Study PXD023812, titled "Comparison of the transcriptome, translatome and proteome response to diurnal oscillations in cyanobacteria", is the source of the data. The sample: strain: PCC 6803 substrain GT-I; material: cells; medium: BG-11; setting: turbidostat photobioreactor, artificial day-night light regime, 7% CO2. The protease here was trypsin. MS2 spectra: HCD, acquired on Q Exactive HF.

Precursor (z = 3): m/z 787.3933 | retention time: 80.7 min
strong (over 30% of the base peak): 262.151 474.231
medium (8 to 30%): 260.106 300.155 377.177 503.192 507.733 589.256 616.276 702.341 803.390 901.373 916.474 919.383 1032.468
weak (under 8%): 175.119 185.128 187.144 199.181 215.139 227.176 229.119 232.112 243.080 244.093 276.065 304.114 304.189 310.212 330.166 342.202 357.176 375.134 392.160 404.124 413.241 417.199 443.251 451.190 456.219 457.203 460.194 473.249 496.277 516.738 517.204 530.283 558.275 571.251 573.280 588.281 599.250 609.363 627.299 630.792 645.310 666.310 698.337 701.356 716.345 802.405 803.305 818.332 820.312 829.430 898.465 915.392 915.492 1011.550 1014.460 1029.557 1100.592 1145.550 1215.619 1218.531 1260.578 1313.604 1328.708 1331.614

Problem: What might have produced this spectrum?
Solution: VC(cam)DQISDTILDALLTLDPN(deam)SR (0.99)

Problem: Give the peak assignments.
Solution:
ion	m/z
y1	175.119
int AL	185.128
int TI-28	187.144
int IL-28	199.181
int TI	215.139
int IL	227.176
int LD	229.119
a2	232.112
int DQ	244.093
b2	260.106
y2	262.151
int C(cam)D	276.065
int LDA	300.155
int SDT	304.114
int DTI	330.166
int ILD	342.202
int DQI	357.176
b3	375.134
y3	377.177
int C(cam)DQ	404.124
int ILDA	413.241
int ISDT	417.199
int DTIL	443.251
y4-18	456.219
y4-17	457.203
y4	474.231
b4	503.192
int C(cam)DQI	517.204
y5-18	571.251
a5	588.281
y5	589.256
b5-17	599.250
b5	616.276
y6	702.341
y7	803.390
b7	818.332
y15^2	829.430
y8-18	898.465
b8-18	901.373
y8	916.474
b8	919.383
y9-18	1011.550
b9-18	1014.460
y9	1029.557
b9	1032.468
y10	1100.592
b10	1145.550
y11	1215.619
b11	1260.578
b12-18	1313.604
y12	1328.708
b12	1331.614

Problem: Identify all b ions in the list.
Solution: b2, b3, b4, b5, b7, b8, b9, b10, b11 and b12.

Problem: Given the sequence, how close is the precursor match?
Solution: Error +0.2 ppm vs. calculated m/z 787.3932.

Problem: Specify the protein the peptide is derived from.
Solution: S-adenosylmethionine synthase (metK, P72871), residues 26 to 46.